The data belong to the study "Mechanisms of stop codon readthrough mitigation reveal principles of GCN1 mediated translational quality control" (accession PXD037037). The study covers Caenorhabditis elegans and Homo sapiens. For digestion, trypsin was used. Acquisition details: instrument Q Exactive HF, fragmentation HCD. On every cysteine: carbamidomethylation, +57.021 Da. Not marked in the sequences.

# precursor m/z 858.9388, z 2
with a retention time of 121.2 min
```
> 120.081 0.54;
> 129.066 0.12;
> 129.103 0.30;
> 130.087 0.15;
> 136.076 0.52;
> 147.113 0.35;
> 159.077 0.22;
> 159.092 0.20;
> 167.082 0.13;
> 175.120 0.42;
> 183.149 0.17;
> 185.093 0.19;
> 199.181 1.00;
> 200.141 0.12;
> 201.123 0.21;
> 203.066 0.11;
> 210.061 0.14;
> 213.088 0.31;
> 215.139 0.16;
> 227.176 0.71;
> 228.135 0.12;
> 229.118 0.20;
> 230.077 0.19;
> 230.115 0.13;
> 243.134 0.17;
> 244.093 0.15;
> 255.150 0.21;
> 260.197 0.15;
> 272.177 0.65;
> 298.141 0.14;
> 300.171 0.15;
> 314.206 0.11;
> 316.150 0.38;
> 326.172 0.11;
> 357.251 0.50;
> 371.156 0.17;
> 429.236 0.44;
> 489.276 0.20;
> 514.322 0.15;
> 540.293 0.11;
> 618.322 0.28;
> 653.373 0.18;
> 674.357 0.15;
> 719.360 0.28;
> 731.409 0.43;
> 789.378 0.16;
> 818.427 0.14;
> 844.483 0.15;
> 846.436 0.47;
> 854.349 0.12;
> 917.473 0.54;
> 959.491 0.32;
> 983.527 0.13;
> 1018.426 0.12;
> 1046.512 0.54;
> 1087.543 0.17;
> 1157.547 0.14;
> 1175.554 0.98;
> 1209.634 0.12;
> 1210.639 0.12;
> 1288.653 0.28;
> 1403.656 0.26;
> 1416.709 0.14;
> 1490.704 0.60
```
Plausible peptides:
#1 LLSDIEEADIENTVR, secure, 99%
Explained intensity: 52%
Bonds covered: 11 of 14
Source protein: IntraMembrane Protease (IMPAS) family (imp-3, A0A0K3AUD2)
Organism: Caenorhabditis elegans
Neutral mass: 1715.863 Da
Stretches of unproven order: N12-V14
Interpreted peaks: 199.181 -> a2 | 1175.554 -> y10 | 227.176 -> b2 | 1490.704 -> y13 | 1046.512 -> y9 | 917.473 -> y8 | 846.436 -> y7 | 429.236 -> b4 | 731.409 -> y6 | 175.120 -> y1 | 316.150 -> internal LSD | 1288.653 -> y11 | 618.322 -> y5 | 1403.656 -> y12 | 201.123 -> internal LS | 489.276 -> y4 | 229.118 -> internal DI | 243.134 -> internal IE | 215.139 -> internal IE-28 | 244.093 -> internal EN | 298.141 -> internal LSD-18 | 1157.547 -> y10-18 | 314.206 -> b3 | 203.066 -> internal SD